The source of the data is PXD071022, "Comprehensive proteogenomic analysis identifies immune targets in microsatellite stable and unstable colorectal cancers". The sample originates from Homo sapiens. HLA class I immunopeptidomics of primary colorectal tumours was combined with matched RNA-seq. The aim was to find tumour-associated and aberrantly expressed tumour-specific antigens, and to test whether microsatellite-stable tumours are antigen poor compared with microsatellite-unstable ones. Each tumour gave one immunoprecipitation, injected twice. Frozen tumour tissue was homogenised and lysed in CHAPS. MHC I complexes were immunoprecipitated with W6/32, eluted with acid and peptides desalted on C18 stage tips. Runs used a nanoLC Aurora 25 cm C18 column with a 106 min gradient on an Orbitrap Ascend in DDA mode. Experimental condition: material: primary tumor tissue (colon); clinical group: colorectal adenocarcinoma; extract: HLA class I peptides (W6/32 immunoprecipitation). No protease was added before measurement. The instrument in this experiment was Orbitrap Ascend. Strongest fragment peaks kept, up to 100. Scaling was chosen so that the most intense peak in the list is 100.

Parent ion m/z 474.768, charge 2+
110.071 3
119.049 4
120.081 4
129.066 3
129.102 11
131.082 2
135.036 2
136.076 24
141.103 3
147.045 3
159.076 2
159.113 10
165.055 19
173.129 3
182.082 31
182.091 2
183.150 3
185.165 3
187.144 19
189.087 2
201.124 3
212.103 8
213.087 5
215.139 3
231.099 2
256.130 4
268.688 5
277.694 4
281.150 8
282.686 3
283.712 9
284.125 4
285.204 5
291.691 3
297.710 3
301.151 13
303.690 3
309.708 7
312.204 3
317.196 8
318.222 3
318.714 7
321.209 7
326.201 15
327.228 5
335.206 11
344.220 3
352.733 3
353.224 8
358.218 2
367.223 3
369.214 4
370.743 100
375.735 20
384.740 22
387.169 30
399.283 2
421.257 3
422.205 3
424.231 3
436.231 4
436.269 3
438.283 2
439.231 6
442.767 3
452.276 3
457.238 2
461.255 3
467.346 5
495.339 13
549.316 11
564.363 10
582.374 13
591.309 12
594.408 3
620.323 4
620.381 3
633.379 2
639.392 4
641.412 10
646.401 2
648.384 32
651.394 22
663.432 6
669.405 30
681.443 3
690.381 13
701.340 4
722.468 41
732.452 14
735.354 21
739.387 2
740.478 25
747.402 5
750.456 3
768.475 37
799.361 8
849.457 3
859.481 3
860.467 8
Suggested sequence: VLAHQVPNA [90%]
Modified residues: none
Elemental formula: C42H69N13O12
Calculated mass: 947.5189 Da
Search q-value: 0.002
Protein's organism: Homo sapiens
Order not fixed by the main ion series: L2-H4, P7-N8
Marked peaks:
imm(H): 110.071
a2: 185.165
y3-NH3: 284.125
y3: 301.151
b4: 421.257
b5: 549.316
b6: 648.384
y8: 849.457
b8: 859.481